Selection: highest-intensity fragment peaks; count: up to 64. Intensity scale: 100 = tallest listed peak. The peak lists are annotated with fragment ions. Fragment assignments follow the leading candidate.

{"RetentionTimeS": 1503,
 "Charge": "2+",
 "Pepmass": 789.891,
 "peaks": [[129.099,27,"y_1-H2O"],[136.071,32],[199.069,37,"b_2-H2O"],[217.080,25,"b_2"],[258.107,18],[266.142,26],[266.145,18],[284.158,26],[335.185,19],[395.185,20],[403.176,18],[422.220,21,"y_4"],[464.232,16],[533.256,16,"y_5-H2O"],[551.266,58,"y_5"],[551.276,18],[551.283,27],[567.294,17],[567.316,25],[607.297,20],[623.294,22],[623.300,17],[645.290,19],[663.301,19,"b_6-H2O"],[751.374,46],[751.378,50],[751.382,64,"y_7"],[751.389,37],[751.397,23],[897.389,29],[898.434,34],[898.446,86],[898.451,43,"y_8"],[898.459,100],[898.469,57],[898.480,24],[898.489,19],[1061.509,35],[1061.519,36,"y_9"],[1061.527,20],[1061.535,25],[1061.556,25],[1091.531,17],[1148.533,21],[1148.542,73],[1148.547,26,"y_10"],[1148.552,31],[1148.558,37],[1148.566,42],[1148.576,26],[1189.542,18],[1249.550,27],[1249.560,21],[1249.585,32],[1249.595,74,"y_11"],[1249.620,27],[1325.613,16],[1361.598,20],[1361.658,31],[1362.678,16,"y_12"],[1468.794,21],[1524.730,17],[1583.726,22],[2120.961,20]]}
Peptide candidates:
  ESLTSYFSIESSTK (confidence 99%)
Explained intensity: 24%
Cleavages seen: 8 of 13
Measured neutral mass: 1577.767 Da

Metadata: Sample organism: Homo sapiens. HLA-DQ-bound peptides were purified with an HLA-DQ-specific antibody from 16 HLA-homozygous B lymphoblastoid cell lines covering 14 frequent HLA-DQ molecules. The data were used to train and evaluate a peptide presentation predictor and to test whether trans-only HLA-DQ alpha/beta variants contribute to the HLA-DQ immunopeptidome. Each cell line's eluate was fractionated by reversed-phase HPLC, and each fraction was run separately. Sample conditions: run type: fraction series; strain: IHW09061; material: HLA-homozygous B lymphoblastoid cells; medium: RPMI with 15% fetal bovine serum and sodium pyruvate; extract: HLA-DQ-bound peptides (SPVL3 antibody affinity eluate); fraction: RP-HPLC fraction 22. Peptides analyzed as is, no protease digest. Acquisition instrument: TripleTOF 5600.